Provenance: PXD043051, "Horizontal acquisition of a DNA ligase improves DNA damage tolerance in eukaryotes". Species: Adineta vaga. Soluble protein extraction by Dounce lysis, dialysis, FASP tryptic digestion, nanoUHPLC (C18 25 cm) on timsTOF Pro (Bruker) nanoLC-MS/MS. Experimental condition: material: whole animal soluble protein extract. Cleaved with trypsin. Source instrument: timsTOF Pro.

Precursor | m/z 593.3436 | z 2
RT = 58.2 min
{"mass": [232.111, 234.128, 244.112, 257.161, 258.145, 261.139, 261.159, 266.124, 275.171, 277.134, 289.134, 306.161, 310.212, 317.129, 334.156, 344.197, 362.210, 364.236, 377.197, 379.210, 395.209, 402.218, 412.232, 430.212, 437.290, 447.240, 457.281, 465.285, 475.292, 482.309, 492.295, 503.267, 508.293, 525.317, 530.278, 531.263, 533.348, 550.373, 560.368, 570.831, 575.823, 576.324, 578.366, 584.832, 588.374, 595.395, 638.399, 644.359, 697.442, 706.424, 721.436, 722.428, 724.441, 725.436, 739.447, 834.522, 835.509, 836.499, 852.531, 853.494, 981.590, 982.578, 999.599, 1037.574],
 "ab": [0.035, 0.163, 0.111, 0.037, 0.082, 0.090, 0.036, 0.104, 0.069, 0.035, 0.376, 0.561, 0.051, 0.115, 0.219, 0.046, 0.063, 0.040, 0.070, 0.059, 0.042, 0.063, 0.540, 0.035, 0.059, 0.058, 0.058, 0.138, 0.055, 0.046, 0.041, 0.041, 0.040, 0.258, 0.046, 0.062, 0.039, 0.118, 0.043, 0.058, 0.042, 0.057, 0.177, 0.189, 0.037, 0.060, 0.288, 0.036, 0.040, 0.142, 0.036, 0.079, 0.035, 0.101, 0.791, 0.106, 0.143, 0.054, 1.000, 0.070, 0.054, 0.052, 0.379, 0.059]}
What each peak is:
275.17: y2
412.23: y3
525.32: y4
638.40: y5
739.45: y6
852.53: y7
999.60: y8
334.16: b2
447.24: b3
257.16: y2-H2O
258.15: y2-NH3
395.21: y3-NH3
508.29: y4-NH3
721.44: y6-H2O
834.52: y7-H2O
835.51: y7-NH3
981.59: y8-H2O
982.58: y8-NH3
530.28: b4-H2O
306.16: a2
584.83: parent-NH3++
261.16: internal-FL
266.12: internal-HQ
344.20: internal-FLT-H2O
362.21: internal-FLT
364.24: internal-LIH
379.21: internal-IHQ
465.29: internal-TLIH
475.29: internal-FLTL
492.30: internal-LIHQ
Putative IDs:
* WFLTLIHQK (confident)
Mods: none | Error: +1.7 ppm | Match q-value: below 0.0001 | Order taken from the database: Q8-K9